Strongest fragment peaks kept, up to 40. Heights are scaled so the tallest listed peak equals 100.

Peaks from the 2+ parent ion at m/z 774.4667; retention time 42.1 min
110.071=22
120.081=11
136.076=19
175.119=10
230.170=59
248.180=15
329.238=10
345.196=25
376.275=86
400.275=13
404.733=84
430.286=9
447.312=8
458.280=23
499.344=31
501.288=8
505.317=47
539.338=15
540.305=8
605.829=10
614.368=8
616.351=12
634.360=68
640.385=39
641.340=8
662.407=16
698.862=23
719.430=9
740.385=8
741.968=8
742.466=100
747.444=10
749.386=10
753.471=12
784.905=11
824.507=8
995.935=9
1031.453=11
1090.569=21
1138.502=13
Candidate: (tmt)-AAELVAM(ox)AVAK(tmt) - strong, 90%
Modified residues: a TMT 6/10/11-plex tag on the N-terminus, oxidation on M7 and a TMT 6/10/11-plex tag on K11; Calculated monoisotopic mass: 1546.9158 Da; Error: +1.9 ppm; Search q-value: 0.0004; Taxon: Oceanidesulfovibrio marinus; Measured neutral mass: 1546.919 Da
Peak annotations:
110.071=22 none
120.081=11 none
136.076=19 none
175.119=10 none
230.170=59 tag ion
248.180=15 none
329.238=10 none
345.196=25 none
376.275=86 y1
400.275=13 none
404.733=84 none
430.286=9 y2-NH3
447.312=8 y2
458.280=23 none
499.344=31 none
501.288=8 b3
505.317=47 none
539.338=15 none
540.305=8 none
605.829=10 none
614.368=8 b4
616.351=12 none
634.360=68 none
640.385=39 none
641.340=8 none
662.407=16 none
698.862=23 none
719.430=9 none
740.385=8 none
741.968=8 none
742.466=100 precursor-CH4SO^2
747.444=10 none
749.386=10 none
753.471=12 none
784.905=11 none
824.507=8 none
995.935=9 none
1031.453=11 none
1090.569=21 none
1138.502=13 none
Likely interfering peptide: (tmt)-VAVYGC(cam)GDSSYTHFC(cam)GAVDAIEEK(tmt) (4+), giving b2 (400.275), b3 (499.344), y2 (505.317), y3 (634.360), b4 (662.407), b5 (719.430), y4 (747.444)

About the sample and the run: Sample organism: Oceanidesulfovibrio marinus. Sample details: run type: fraction series; strain: CS1; material: cells. Peptides were produced with trypsin as the protease. The fragmentation method was HCD, and the measurements were made on Q Exactive Plus.